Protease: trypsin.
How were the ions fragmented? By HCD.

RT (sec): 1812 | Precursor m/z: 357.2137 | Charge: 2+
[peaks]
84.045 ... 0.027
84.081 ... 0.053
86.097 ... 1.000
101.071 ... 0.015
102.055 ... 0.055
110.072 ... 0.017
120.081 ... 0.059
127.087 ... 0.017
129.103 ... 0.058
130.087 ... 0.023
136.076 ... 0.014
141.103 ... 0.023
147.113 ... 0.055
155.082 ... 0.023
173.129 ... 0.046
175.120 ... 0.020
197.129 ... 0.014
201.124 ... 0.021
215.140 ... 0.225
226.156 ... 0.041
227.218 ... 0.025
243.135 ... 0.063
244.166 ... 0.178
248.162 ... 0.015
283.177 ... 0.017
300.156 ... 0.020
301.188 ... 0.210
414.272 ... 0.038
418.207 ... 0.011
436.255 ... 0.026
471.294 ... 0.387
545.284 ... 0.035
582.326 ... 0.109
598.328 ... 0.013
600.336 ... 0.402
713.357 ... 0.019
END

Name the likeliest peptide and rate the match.
1) LEGLGPK, probability 0.99

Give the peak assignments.
84.045  E-H2O immonium
84.081  K-NH3 immonium
86.097  L/I immonium
102.055  E immonium
127.087  internal GP-CO
129.103  y1-H2O
130.087  y1-NH3
147.113  y1
155.082  internal GP
215.140  a2
226.156  y2-H2O
243.135  b2
244.166  y2
283.177  y3-H2O
300.156  b3
301.188  y3
414.272  y4
471.294  y5
582.326  y6-H2O
600.336  y6

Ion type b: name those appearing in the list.
b2 and b3.

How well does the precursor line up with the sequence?
The computed m/z is 357.2132; the error is therefore +1.3 ppm.

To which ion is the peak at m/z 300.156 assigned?
m/z 300.156 is identified as b3, representing the first 3 residues (LEG), charge 1+.